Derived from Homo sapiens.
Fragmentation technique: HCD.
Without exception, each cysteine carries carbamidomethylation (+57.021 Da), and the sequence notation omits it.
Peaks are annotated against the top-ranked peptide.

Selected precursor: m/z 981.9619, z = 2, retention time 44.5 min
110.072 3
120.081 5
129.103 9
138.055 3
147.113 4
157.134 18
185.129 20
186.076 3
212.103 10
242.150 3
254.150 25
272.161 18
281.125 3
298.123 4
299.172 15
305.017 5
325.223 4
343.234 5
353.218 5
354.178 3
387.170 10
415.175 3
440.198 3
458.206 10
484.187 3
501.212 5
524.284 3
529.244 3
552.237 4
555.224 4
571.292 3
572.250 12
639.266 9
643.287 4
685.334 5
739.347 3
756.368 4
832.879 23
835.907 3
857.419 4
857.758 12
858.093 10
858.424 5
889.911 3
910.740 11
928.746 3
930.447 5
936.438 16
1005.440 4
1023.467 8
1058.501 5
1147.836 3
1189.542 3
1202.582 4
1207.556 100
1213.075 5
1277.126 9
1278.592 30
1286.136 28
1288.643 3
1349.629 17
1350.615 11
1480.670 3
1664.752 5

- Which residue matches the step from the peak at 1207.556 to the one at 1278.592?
  The distance between the peaks is 71.036, which fits the residue mass of alanine (A), 71.037.

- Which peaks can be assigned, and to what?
  y3 +HQM: 415.175
y4 +H: 552.237
y5 +S: 639.266
y8 +PSL: 936.438
y9 +S: 1023.467
y11 +PS: 1207.556
y12 +A: 1278.592
y13 +A: 1349.629
y14 +M: 1480.670
y16 +PS: 1664.752
y16^2+: 832.879
y17^2+ +N: 889.911
b2 +AI: 185.129
b3 +N: 299.172
b7: 685.334
b8 +A: 756.368
y11-H2O: 1189.542
b8-NH3: 739.347
a2: 157.134
int(NP): 212.103
int(PSMA): 387.170
int(PSMAA): 458.206
imm H: 110.072

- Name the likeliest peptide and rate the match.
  {"AINPSMAAPSSPSLSHHQM": 0.99}

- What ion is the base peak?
  That peak, m/z 1207.556, is y11: the last 11 residues (PSSPSLSHHQM), charge 1+.

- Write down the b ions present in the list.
  b2, b3, b7 and b8.

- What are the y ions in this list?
  y3, y4, y5, y8, y9, y11, y12, y13, y14, y16 and y17.